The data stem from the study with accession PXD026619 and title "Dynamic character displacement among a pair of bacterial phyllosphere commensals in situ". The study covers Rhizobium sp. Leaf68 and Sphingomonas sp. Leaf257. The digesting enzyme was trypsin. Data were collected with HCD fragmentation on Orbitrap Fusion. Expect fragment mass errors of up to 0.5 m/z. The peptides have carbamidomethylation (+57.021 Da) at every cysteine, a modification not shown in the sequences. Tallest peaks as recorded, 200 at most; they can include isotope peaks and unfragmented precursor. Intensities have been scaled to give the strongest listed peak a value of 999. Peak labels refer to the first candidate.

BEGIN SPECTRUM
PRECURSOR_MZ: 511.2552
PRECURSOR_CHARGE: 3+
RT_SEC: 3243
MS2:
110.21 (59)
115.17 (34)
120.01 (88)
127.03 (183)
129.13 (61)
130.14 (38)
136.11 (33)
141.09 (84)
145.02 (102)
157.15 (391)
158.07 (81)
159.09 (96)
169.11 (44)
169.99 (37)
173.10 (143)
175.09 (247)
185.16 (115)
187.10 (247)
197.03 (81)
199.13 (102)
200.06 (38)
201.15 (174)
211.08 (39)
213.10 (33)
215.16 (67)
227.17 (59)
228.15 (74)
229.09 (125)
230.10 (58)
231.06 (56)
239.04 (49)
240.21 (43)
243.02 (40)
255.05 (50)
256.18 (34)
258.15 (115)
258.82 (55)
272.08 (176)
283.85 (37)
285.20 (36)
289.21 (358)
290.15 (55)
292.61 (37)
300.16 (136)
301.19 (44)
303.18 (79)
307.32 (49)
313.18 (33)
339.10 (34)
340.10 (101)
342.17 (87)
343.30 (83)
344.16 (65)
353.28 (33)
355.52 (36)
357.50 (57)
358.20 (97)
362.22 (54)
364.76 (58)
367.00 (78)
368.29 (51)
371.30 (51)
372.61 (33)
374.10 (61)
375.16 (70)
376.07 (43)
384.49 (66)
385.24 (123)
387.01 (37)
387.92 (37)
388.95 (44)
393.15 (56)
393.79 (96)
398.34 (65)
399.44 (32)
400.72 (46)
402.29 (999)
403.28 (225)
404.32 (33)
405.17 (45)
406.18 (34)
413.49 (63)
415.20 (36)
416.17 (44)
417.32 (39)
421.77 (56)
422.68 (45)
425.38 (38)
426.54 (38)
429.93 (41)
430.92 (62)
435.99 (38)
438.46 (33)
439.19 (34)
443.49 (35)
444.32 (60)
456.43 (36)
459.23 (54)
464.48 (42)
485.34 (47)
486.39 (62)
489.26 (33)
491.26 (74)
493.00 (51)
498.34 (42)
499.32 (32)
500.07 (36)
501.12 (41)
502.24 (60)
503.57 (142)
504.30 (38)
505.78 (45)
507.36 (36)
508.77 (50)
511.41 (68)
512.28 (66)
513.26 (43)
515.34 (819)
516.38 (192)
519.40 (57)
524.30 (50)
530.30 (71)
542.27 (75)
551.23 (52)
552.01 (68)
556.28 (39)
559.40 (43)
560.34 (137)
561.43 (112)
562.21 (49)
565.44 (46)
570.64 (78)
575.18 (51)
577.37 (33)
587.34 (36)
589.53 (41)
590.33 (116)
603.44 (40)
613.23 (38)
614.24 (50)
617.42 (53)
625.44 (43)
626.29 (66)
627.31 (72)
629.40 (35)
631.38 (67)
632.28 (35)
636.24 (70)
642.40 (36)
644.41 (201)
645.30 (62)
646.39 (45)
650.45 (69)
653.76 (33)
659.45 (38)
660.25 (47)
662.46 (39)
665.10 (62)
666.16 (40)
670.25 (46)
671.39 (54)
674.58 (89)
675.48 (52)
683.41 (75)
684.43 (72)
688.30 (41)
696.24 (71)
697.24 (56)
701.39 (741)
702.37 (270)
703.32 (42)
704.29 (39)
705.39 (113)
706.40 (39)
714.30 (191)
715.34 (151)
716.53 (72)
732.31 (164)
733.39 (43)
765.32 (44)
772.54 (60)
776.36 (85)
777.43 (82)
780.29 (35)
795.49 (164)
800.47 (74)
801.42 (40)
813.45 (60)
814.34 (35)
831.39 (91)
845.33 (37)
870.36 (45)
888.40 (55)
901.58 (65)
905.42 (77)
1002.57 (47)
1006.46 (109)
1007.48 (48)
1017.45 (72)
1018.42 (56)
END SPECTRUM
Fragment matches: 136.11 Y immonium; 145.02 a2+ or y2++; 157.15 y1-H2O+; 173.10 b2+; 175.09 y1+; 258.15 y4++; 289.21 y2+; 385.24 y3-NH3+; 393.15 b4+; 402.29 y3+; 403.28 y3+ isotope; 515.34 y4+; 516.38 y4+ isotope; 530.30 b5+; 644.41 y5+; 645.30 y5+ isotope; 701.39 y6+; 702.37 y6+ isotope; 714.30 b7-H2O+; 732.31 b7+; 733.39 b7+ isotope; 800.47 y7+; 801.42 y7+ isotope; 831.39 b8+; 888.40 b9+; 901.58 y8+; 1002.57 y9+; 1017.45 b10+; 1018.42 b10+ isotope
Proposed sequence: GDGYHTTVGELLNR
Match probability: 99%
Modified residues: none; Elemental formula: C65H102N20O23; Intensity explained: 37%; Source protein: beta-lactamase (N4G62_17105, A0ABU5LUZ7); Position in protein: 151-164; Residues whose order the peaks leave open: G1-D2, G3-Y4